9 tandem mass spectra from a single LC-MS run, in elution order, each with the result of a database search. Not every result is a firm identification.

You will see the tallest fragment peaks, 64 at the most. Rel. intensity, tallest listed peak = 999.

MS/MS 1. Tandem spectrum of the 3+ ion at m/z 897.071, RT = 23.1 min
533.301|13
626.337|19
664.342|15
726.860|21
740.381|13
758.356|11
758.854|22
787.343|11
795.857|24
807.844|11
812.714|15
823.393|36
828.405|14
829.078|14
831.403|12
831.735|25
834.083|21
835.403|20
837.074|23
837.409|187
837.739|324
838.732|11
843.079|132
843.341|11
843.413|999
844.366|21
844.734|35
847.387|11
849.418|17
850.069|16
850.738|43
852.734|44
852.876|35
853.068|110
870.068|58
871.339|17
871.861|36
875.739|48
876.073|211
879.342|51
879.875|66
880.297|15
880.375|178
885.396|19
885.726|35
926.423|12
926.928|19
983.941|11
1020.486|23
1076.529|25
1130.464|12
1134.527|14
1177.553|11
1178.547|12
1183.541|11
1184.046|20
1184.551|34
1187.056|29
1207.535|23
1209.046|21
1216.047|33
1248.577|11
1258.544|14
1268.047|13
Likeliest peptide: (tmtpro)-NNVNNSEHM(ox)REHS(ph)NHTVNR, probability 90%
Matched intensity: 7%
Protein's organism: Plasmodium falciparum
Peak annotations:
mz,ion
533.301,b2
626.337,y5
740.381,y6
758.356,y12-H3PO4 2+
823.393,b11 2+
871.861,y13 2+
875.739,prec-CH4SO 3+
926.423,b13-H3PO4 2+
926.928,b13-H3PO4 2+ 13C
1076.529,b7
1209.046,b18-H3PO4 2+

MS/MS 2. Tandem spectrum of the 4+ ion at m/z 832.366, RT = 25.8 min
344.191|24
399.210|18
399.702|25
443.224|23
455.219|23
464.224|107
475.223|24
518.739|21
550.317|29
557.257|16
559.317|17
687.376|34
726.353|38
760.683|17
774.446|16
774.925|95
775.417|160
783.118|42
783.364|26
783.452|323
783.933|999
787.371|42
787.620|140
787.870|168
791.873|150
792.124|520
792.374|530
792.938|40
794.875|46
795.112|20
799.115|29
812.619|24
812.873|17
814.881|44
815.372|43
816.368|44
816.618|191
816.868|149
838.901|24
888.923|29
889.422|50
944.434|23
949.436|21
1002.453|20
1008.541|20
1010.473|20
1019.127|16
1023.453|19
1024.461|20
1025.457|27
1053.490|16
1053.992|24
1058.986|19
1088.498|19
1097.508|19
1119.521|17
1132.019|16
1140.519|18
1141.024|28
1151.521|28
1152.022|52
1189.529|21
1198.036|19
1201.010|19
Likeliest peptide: (tmtpro)-GTSHM(ox)DSSSNQTSHGVIS(ph)ADEGRGEHSR, probability 80% / (tmtpro)-GTSHM(ox)DSSSNQTS(ph)HGVISADEGRGEHSR, probability 5% / anything else, probability 15%
The site of the modification is ambiguous.
Protein's organism: Plasmodium falciparum
Peak annotations under the best match:
mz,ion
344.191,b4 2+
399.210,y3
399.702,y7 2+
455.219,y8-H2O 2+
464.224,y8 2+
475.223,b6 2+
518.739,b7 2+
550.317,b3
557.257,y10 2+
687.376,b4
726.353,y14-H3PO4 2+
816.368,prec-CH4SO 4+
888.923,y17-H3PO4 2+
889.422,y17-H3PO4 2+ 13C
949.436,b6
1024.461,y9-H2O
1053.490,y20-H3PO4 2+
1053.992,y20-H3PO4 2+ 13C
1140.519,y22-H3PO4 2+
1141.024,y22-H3PO4 2+ 13C
1151.521,b20-H3PO4 2+
1152.022,b20-H3PO4 2+ 13C
1198.036,y23-H3PO4 2+

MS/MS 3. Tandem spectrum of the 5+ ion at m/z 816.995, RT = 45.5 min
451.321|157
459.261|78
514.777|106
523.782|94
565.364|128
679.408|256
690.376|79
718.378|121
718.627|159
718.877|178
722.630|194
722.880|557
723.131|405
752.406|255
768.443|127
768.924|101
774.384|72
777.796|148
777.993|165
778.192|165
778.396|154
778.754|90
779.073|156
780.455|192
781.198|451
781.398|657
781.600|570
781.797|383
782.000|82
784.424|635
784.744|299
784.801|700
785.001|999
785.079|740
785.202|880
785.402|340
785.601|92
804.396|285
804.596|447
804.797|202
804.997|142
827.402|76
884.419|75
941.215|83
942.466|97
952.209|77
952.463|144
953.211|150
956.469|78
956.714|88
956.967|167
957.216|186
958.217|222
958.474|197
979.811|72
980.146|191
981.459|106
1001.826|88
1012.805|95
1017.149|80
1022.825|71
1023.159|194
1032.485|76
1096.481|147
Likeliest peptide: (tmtpro)-TM(ox)ES(ph)ETDK(tmtpro)REHEANNTLSQEEHTNNK(tmtpro), probability 40% / (tmtpro)-T(ph)M(ox)ESETDK(tmtpro)REHEANNTLSQEEHTNNK(tmtpro), probability 35% / (tmtpro)-TM(ox)ESET(ph)DK(tmtpro)REHEANNTLSQEEHTNNK(tmtpro), probability 5% / anything else, probability 20%
The site of the modification is ambiguous.
Protein's organism: Plasmodium falciparum
Peak annotations under the best match:
mz,ion
451.321,y1
459.261,y5 2+
514.777,y6-H2O 2+
523.782,y6 2+
565.364,y2
679.408,y3
780.455,y4
981.459,b6-H3PO4
1096.481,b7-H3PO4

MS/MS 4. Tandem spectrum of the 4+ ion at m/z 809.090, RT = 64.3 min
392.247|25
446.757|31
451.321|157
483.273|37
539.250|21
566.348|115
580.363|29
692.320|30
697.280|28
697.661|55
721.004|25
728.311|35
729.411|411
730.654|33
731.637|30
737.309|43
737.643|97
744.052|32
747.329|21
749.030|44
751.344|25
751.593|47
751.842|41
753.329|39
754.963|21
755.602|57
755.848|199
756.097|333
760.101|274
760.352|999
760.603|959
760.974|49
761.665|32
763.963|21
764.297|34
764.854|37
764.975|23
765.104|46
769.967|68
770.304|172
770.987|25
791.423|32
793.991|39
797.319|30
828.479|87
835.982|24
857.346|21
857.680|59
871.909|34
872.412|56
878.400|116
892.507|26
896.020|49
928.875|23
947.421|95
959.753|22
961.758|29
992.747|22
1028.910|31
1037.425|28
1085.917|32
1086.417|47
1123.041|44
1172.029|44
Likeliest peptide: (tmtpro)-SPC(cam)NDS(ph)PNHSFNNMS(ph)DHVYDK(tmtpro), probability 45% / (tmtpro)-SPC(cam)NDS(ph)PNHS(ph)FNNMSDHVYDK(tmtpro), probability 40%
The site of the modification is ambiguous.
Protein's organism: Plasmodium falciparum
Peak annotations under the best match:
mz,ion
392.247,b1
451.321,y1
483.273,y5 2+
566.348,y2
697.280,b9 2+
729.411,y3
828.479,y4
871.909,y12-H3PO4 2+
872.412,y12-H3PO4 2+ 13C
878.400,b5
947.421,b6-H3PO4
1085.917,b16-H3PO4 2+
1086.417,b16-H3PO4 2+ 13C

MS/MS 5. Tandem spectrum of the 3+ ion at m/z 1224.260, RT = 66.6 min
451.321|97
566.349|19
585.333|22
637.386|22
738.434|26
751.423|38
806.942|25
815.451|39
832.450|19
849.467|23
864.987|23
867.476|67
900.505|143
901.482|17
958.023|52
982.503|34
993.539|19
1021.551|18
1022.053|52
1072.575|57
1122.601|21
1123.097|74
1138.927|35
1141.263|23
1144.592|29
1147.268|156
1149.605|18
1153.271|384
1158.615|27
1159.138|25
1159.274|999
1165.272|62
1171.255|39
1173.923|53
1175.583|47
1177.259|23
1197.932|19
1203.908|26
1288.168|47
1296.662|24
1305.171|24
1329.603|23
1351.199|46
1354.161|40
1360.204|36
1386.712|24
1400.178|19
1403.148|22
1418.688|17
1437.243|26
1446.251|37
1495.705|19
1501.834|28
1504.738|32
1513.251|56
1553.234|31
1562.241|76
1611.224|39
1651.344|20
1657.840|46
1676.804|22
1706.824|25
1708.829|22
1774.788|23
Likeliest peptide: (tmtpro)-GAS(ph)TTAGS(ph)TTGATTGANAVQSK(tmtpro)DETADK(tmtpro), probability 15% / (tmtpro)-GASTT(ph)AGS(ph)TTGATTGANAVQSK(tmtpro)DETADK(tmtpro), probability 15% / (tmtpro)-GAST(ph)TAGS(ph)TTGATTGANAVQSK(tmtpro)DETADK(tmtpro), probability 10% / (tmtpro)-GAS(ph)TTAGSTT(ph)GATTGANAVQSK(tmtpro)DETADK(tmtpro), probability 10% / anything else, probability 50%
The site of the modification is ambiguous.
Peak annotations under the best match:
mz,ion
451.321,y1
566.349,y2
637.386,y3
738.434,y4
751.423,y8 2+
806.942,y9-NH3 2+
815.451,y9 2+
832.450,b7-H3PO4
849.467,y5-H2O
864.987,y10 2+
867.476,y5
900.505,y11 2+
982.503,y6
1021.551,y14 2+
1122.601,y16 2+
1149.605,y17-NH3 2+
1329.603,b12-H3PO4
1501.834,y8
1553.234,b26 2+

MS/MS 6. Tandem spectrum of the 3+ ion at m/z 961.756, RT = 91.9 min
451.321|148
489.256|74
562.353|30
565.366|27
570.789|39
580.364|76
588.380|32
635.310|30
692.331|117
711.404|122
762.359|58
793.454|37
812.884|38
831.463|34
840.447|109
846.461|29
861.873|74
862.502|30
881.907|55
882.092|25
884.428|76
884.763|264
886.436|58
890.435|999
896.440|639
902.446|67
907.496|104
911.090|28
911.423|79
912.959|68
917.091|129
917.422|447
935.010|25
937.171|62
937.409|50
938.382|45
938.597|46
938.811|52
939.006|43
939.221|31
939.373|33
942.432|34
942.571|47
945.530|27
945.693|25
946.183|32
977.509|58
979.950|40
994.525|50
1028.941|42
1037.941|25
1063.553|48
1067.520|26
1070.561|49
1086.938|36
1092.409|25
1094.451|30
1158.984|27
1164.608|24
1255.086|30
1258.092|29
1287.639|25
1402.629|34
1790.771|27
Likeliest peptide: (tmtpro)-NFNLNSS(ph)TGT(ph)NEYHEMEK(tmtpro), probability 90%
Matched intensity: 25%
Protein's organism: Plasmodium falciparum
Peak annotations:
mz,ion
451.321,y1
489.256,y5 2+
562.353,y2-H2O
570.789,y6 2+
580.364,y2
635.310,y7 2+
692.331,y8 2+
711.404,y3
762.359,y10-H3PO4 2+
793.454,b4
812.884,y11-H3PO4 2+
840.447,y4
861.873,y11 2+
907.496,b5
977.509,y5
994.525,b6
1037.941,b15-H3PO4 2+
1063.553,b7-H3PO4
1086.938,b15 2+
1164.608,b8-H3PO4
1402.629,b10-H3PO4

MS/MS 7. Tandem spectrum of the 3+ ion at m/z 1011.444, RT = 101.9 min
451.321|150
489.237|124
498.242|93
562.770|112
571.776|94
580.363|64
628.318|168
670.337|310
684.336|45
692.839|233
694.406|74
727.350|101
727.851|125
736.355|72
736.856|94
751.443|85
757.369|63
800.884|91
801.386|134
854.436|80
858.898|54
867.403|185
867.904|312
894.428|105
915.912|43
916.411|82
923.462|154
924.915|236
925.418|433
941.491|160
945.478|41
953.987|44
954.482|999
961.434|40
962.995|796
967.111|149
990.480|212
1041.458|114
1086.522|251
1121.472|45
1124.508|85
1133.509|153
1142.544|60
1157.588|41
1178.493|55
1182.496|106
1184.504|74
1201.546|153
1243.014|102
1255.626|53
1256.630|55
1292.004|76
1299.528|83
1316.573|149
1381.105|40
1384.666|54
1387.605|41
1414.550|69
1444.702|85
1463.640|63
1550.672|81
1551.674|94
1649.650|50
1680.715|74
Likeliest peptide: (tmtpro)-SYDSHTFIESFDDYS(ph)C(cam)NEK(tmtpro), probability 99%
Matched intensity: 57%
Protein's organism: Plasmodium falciparum
Peak annotations:
mz,ion
451.321,y1
489.237,b6-H2O 2+
498.242,b6 2+
562.770,b7-H2O 2+
571.776,b7 2+
580.363,y2
628.318,b8 2+
670.337,b3
692.839,b9 2+
694.406,y3
727.350,b10-H2O 2+
727.851,b10-H2O 2+ 13C
736.355,b10 2+
736.856,b10 2+ 13C
757.369,b4
800.884,b11-H2O 2+
801.386,b11-H2O 2+ 13C
854.436,y4
867.403,b12 2+
867.904,b12 2+ 13C
894.428,b5
915.912,b13-H2O 2+
916.411,b13-H2O 2+ 13C
923.462,y5-H3PO4
924.915,b13 2+
925.418,b13 2+ 13C
1086.522,y6-H3PO4
1142.544,b7
1184.504,y6
1201.546,y7-H3PO4
1255.626,b8
1256.630,b8 13C
1299.528,y7
1316.573,y8-H3PO4
1384.666,b9
1414.550,y8
1463.640,y9-H3PO4
1550.672,y10-H3PO4
1551.674,y10-H3PO4 13C

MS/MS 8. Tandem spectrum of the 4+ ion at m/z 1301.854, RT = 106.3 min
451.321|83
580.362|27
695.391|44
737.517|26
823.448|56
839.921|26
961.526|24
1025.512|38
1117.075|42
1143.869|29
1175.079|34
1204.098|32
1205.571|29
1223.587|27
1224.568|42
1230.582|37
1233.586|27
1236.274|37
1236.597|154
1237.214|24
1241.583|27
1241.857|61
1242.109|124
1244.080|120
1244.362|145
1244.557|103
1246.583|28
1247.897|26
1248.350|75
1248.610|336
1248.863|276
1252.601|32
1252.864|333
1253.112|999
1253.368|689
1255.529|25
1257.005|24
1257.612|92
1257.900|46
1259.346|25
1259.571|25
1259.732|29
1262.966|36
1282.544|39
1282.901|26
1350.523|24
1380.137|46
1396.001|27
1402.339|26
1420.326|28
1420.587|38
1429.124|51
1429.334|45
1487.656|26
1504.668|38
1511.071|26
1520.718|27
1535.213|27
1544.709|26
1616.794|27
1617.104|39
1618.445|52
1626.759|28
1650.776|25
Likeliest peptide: (tmtpro)-K(tmtpro)S(ph)ETSDINDDLINVDMHEFS(ph)NNEK(tmtpro)DESSDENEK(tmtpro), probability 35% / (tmtpro)-K(tmtpro)SETS(ph)DINDDLINVDMHEFS(ph)NNEK(tmtpro)DESSDENEK(tmtpro), probability 30% / (tmtpro)-K(tmtpro)SET(ph)SDINDDLINVDMHEFS(ph)NNEK(tmtpro)DESSDENEK(tmtpro), probability 15% / anything else, probability 20%
The site of the modification is ambiguous.
Peak annotations under the best match:
mz,ion
451.321,y1
580.362,y2
737.517,b1
823.448,y4
839.921,b9 2+
961.526,b12-H3PO4 2+
1025.512,y6
1117.075,b14 2+
1224.568,y8-NH3
1241.583,y8
1380.137,y18-H3PO4 2+
1429.124,y18 2+

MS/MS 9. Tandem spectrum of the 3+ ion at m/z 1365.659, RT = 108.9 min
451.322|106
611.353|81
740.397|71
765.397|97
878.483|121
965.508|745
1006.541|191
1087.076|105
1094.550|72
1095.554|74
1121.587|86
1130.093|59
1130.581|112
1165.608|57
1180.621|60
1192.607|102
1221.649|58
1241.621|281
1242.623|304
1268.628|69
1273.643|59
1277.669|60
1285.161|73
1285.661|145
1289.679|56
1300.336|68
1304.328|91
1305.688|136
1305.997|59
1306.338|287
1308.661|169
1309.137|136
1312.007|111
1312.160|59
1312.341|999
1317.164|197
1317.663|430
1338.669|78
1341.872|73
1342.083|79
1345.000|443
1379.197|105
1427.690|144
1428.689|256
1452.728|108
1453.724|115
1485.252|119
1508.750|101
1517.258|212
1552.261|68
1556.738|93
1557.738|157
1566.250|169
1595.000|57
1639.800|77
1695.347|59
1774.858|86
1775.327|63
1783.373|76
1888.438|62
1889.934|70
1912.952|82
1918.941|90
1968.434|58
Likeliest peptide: (tmtpro)-ETTEIQGEIM(ox)GETK(tmtpro)SS(ph)IEADFEPQEC(cam)K(tmtpro), probability 70% / (tmtpro)-ETTEIQGEIM(ox)GETK(tmtpro)S(ph)SIEADFEPQEC(cam)K(tmtpro), probability 15% / (tmtpro)-ETTEIQGEIM(ox)GET(ph)K(tmtpro)SSIEADFEPQEC(cam)K(tmtpro), probability 10%
The site of the modification is ambiguous.
Protein's organism: Plasmodium falciparum
Peak annotations under the best match:
mz,ion
451.322,y1
611.353,y2
740.397,y3
765.397,b4
878.483,b5
965.508,y5
1006.541,b6
1094.550,y6
1095.554,y6 13C
1121.587,b15-NH3 2+
1130.093,b15 2+
1192.607,b8
1241.621,y7
1242.623,y7 13C
1285.661,b18-H3PO4 2+
1305.688,b9
1427.690,y9
1452.728,b10
1453.724,b10 13C
1556.738,y10
1557.738,y10 13C

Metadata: Sample from Plasmodium falciparum 3D7. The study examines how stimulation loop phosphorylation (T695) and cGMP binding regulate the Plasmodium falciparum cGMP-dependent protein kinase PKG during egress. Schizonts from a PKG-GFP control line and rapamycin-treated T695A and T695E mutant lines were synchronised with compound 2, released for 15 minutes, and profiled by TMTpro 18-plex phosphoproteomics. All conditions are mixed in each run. Saponin-lysed schizonts, urea extraction, LysC/trypsin digestion, TMTpro 18-plex labelling, SMOAC (TiO2 and Fe-NTA) phosphopeptide enrichment, high-pH reversed-phase fractionation; nanoLC on 50 cm EASY-Spray column, Orbitrap DDA with HCD MS2 and SPS MS3. The sample: strain: 3D7; material: schizonts; treatment: compound 2 for 2 h then washout for 15 min; extract: phosphopeptides (SMOAC TiO2 and Fe-NTA), high pH reversed-phase fraction; tmt mix: PKG-GFP control, pkg T695A and pkg T695E lines (rapamycin treated), 3 biological x 2 technical replicates; fraction: 4. The peptides result from digestion with trypsin. MS2 spectra: CID, acquired on Orbitrap Eclipse.